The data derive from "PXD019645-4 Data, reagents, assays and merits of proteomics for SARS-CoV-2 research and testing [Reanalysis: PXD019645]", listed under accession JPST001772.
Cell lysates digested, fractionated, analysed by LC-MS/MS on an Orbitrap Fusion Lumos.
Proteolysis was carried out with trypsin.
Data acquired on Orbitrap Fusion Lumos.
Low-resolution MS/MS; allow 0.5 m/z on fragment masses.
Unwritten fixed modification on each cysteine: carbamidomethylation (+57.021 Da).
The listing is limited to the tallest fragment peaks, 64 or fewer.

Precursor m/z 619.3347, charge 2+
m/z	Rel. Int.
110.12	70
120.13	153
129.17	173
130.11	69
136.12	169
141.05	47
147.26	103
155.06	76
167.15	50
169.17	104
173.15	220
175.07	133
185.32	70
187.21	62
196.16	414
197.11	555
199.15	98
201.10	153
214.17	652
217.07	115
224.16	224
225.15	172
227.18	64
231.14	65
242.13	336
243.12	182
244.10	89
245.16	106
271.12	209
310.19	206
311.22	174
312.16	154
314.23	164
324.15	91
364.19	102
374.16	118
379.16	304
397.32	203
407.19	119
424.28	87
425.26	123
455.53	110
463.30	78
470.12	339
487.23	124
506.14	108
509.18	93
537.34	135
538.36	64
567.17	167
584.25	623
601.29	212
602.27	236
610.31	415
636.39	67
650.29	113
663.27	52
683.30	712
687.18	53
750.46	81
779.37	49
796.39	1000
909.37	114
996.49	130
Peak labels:
310.19 → y2
470.12 → y3
584.25 → y4
683.30 → y5
796.39 → y6
909.37 → y7
455.53 → y7++
996.49 → y8
242.13 → b2
129.17 → y1-H2O
567.17 → y4-NH3
779.37 → y6-NH3
224.16 → b2-H2O
424.28 → b4-H2O
425.26 → b4-NH3
537.34 → b5-H2O
636.39 → b6-H2O
750.46 → b7-H2O
214.17 → a2
610.31 → prec-H2O++
136.12 → immonium Y
Top candidate: QLSILVNCYK 0.99
Precursor mass error: +1.0 ppm | Explained intensity: 50% | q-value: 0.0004